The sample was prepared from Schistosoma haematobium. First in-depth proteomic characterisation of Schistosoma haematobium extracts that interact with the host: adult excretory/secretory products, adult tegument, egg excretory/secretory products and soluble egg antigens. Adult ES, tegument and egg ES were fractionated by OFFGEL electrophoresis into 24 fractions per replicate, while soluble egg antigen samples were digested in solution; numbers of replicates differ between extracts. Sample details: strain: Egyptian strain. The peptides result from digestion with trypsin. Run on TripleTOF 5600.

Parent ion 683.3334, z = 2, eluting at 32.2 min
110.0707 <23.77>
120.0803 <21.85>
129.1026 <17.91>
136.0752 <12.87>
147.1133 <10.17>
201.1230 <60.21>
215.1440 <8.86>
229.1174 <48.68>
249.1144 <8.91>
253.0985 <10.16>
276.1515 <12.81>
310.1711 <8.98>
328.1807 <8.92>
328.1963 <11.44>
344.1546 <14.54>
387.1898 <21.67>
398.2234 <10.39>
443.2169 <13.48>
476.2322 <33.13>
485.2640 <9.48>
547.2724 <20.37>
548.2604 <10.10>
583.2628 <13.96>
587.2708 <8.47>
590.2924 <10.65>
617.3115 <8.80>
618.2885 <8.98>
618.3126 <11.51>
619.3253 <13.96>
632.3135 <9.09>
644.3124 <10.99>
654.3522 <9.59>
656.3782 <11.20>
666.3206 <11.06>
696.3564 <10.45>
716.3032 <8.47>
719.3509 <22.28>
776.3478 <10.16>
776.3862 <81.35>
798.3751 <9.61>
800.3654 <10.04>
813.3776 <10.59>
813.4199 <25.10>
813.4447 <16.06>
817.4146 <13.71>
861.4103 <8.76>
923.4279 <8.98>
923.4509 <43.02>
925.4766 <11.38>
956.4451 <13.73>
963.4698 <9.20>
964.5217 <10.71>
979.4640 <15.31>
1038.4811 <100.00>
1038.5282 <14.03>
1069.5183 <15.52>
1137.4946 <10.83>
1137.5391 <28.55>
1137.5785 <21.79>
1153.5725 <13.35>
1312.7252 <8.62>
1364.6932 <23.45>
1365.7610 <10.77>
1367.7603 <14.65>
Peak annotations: 147.1133 -> y1+ +K; 276.1515 -> y2+ +E; 476.2322 -> y4+ +AE; 547.2724 -> y5+ +A; 618.3126 -> y6+ +A; 719.3509 -> y7+ +T; 776.3862 -> y8+ +G; 923.4509 -> y9+ +F; 1038.4811 -> y10+ +D; 1137.5391 -> y11+ +V; 229.1174 -> b2+ +DL; 328.1807 -> b3+ +V; 443.2169 -> b4+ +D; 590.2924 -> b5+ +F; 129.1026 -> y1-H2O+; 387.1898 -> y3-H2O+; 617.3115 -> y12-NH3++; 310.1711 -> b3-H2O+; 201.1230 -> a2+; 120.0803 -> F immonium
Leading candidate: DLVDFGTAAAEEK, 99%
Modified residues: none; Chemical formula: C59H92N14O23; Precursor mass error: +4.6 ppm; Residues the ladder does not order: D1-L2, A10-E11